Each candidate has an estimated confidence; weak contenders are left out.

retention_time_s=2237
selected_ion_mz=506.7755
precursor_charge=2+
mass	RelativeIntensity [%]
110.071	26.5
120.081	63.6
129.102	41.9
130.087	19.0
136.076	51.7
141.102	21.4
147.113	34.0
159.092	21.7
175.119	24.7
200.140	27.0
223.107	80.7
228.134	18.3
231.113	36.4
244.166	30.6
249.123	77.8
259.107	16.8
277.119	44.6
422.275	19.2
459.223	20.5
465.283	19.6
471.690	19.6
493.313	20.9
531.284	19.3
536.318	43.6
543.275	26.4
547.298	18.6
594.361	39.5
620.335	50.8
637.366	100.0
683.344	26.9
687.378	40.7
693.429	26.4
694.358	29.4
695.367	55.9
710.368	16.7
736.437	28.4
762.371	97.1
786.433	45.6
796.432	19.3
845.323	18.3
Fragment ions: 637.37 -> y5, 249.12 -> a2, 120.08 -> imm. F, 620.34 -> y5-NH3, 277.12 -> b2, 536.32 -> y4, 129.10 -> y1-H2O, 147.11 -> y1, 736.44 -> y6, 459.22 -> b4-H2O, 465.28 -> y3, 130.09 -> y1-NH3, 259.11 -> b2-H2O
Candidate: EFVTAFK(carb)K [90%]
Mods: carbamylation on K7
Bonds covered: 5 of 7
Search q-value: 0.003
Protein: Protein disulfide-isomerase A4 (PDIA4, P13667)

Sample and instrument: Organism: Homo sapiens. Sample details: material: colon biopsy tissue; clinical group: severe ulcerative colitis; treatment: none (no infliximab history). Protease: trypsin. Recorded with HCD fragmentation (instrument: Orbitrap Exploris 480).